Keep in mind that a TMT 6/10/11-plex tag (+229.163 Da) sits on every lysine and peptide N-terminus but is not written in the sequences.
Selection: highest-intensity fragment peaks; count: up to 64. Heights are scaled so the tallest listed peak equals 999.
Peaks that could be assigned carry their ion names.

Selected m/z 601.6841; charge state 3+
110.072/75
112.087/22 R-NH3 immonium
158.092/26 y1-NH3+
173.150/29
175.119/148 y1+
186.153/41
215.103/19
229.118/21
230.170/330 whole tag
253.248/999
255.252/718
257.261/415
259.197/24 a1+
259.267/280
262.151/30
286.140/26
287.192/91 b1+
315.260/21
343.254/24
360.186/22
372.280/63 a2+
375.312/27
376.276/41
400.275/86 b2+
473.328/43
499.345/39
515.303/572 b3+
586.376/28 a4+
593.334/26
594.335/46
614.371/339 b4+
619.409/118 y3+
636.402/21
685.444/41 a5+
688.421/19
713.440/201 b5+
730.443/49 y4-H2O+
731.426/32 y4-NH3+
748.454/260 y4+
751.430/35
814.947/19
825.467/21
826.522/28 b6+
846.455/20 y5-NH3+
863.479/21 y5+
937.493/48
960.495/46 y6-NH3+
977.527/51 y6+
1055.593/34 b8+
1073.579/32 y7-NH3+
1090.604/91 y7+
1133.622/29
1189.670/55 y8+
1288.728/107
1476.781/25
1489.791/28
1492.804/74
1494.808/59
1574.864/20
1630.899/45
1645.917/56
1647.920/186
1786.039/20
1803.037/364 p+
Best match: GIDVVLNDESKR
Confidence in the match: confident, 99%
Close rivals: none found
Modifications: only the fixed ones
Precursor mass error: +0.1 ppm
Backbone bonds with an ion: 10 of 11
Protein: Heat shock 70 kDa protein 14 (KIW84_058227, A0A9D4X5D0)
Protein's organism: Pisum sativum
Order not shown by the fragments: S10-K11

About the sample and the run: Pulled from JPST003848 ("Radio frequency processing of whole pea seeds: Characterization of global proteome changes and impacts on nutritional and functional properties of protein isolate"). Source organism: Lathyrus oleraceus subsp. oleraceus. Sample details: material: seed protein isolate. Digestion protease: trypsin. Instrument: Q Exactive.